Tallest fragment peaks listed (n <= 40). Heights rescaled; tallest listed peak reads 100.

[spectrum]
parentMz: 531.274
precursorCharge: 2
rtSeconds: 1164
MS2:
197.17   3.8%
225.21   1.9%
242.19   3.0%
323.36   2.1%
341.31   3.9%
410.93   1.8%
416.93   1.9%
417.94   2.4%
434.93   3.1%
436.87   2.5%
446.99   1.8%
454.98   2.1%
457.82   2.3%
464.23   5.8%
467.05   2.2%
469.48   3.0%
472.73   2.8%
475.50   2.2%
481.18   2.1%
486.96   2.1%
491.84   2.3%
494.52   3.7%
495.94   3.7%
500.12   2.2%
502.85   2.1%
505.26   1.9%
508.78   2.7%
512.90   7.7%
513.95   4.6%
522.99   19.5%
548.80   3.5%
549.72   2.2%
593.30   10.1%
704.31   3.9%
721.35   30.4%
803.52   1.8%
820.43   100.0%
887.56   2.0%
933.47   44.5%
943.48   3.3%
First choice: KIVQEC(cam)ER
Posterior probability: 99%
Molecular formula: C43H76N14O15S; Calculated monoisotopic mass: 1060.5335 Da; Intensity explained: 69%; Backbone bonds with an ion: 6 of 7; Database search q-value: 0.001
Matched peaks: 225.21 b2-NH3, 242.19 b2, 323.36 b3-H2O, 341.31 b3, 464.23 y3, 469.48 b4, 593.30 y4, 704.31 y5-NH3, 721.35 y5, 820.43 y6, 887.56 b7, 933.47 y7

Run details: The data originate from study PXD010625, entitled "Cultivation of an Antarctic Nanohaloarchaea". Conditions of this sample: run type: fraction series; organism: Candidatus Nanohaloarchaeum antarcticus with Halorubrum lacusprofundi (enrichment co-culture); material: cells (whole cell protein extract); extract: SDS-PAGE gel slice, in-gel trypsin digest; fraction: gel slice 175-315 kDa. The proteins underwent trypsin digestion. The mass spectrometer was Orbitrap Fusion Lumos. Fragment m/z values are accurate only to about 0.5.